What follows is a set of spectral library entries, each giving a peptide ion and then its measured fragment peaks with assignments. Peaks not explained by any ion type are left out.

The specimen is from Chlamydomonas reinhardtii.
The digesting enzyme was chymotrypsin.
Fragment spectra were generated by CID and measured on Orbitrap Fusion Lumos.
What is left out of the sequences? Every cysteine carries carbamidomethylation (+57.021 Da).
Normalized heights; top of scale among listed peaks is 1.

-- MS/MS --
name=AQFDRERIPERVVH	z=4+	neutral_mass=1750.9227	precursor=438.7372
#m/z	intensidad	asignación
621.814	0.267	b10++
560.968	0.187	y13+++
532.958	0.936	b13+++
518.282	0.568	y12+++
499.936	0.156	b12+++
466.912	0.182	b11+++
430.917	1.000	y10+++
425.249	0.164	y7++
335.869	0.093	y8+++
255.660	0.162	y4++
200.103	0.107	b2
156.076	0.124	y1
Confidence: 99%